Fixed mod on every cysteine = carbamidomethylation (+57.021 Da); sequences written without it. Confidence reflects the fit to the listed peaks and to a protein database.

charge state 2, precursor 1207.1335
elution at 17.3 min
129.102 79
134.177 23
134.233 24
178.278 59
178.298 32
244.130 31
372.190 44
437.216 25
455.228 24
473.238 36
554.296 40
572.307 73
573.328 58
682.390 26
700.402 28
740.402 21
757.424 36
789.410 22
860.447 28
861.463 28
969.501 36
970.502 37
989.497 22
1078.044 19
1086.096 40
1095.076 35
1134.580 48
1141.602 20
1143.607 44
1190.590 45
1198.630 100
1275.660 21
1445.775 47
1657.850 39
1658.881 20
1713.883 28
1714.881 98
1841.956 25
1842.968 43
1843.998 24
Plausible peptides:
  GADKTVKGPDGLTALEATDNQAIK (90%)
Chemical formula: C102H173N29O38
Calculated monoisotopic mass: 2412.2496 Da
Explained intensity: 58%
Cleavages seen: 10 of 23
Protein: Myotrophin (Mtpn, P62774)
Protein positions: 91-114
Observed mass: 2412.252 Da
Order not shown by the fragments: G1-K4, P9-D10, G11-L15, T18-D19, N20-K24
Fragment matches: 129.10 y1-H2O, 244.13 DK internal, 372.19 b4, 455.23 b5-H2O, 473.24 b5, 554.30 b6-H2O, 572.31 b6, 573.33 y5, 682.39 b7-H2O, 700.40 b7, 740.40 b8-NH3, 757.42 b8, 789.41 y7, 860.45 y8, 969.50 b10, 970.50 b10 isotope, 989.50 y9, 1134.58 y22-NH3++, 1198.63 prec-NH3++, 1713.88 y17, 1841.96 y18, 1842.97 y18 isotope

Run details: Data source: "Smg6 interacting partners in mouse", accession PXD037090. Sample from Mus musculus. Experimental condition: material: chromatoid body from testis; genotype: control (Smg6 floxed, Ngn3-Cre negative); extract: DDX4 immunoprecipitation (chromatoid body isolation). Digest: trypsin. Tandem mass spectra were obtained on LTQ Orbitrap Elite by means of HCD fragmentation.